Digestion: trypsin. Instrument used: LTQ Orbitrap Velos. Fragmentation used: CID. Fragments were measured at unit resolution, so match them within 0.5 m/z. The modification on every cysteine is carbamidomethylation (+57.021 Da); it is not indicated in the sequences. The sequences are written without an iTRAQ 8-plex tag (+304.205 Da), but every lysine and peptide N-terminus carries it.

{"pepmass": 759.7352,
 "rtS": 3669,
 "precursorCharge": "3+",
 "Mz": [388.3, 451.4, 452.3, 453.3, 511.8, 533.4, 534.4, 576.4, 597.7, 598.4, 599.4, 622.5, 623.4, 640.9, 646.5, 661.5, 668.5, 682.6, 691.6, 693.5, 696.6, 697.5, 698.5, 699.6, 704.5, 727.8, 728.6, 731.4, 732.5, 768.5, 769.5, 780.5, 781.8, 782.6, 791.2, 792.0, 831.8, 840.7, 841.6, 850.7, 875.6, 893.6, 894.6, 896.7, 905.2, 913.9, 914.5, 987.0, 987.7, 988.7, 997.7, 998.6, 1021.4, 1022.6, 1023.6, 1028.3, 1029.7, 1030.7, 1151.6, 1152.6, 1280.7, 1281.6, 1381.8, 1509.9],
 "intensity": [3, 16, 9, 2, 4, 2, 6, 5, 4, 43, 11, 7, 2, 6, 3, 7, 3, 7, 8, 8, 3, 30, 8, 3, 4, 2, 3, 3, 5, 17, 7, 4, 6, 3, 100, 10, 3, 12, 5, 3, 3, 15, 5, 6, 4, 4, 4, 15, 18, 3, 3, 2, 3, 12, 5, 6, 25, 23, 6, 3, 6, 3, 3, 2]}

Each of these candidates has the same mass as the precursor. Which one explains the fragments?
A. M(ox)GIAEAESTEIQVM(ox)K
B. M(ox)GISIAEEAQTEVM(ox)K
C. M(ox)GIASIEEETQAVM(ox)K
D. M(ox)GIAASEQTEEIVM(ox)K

C, M(ox)GIASIEEETQAVM(ox)K. Per candidate, the matched b and y ions number 11 for A, 10 for B, 17 for C and 8 for D.

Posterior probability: 99%
Fragment ions:
- y1, 451.4
- y2, 598.4
- y3, 697.5
- y4, 768.5
- y5, 896.7
- y6, 997.7
- b3, 622.5
- b4, 693.5
- b5, 780.5
- b6, 893.6
- b7, 1022.6
- b7(2+), 511.8
- b8, 1151.6
- b8(2+), 576.4
- b9, 1280.7
- b9(2+), 640.9
- b10, 1381.8
- b10(2+), 691.6
- b11, 1509.9
- b12(2+), 791.2
- b13(2+), 840.7
- b6-H2O, 875.6
- y2 iso1, 599.4
- b3 iso1, 623.4
- y3 iso1, 698.5
- y4 iso1, 769.5
- b6 iso1, 894.6
- y6 iso1, 998.6
- b7 iso1, 1023.6
- b8 iso1, 1152.6
- b9 iso1, 1281.6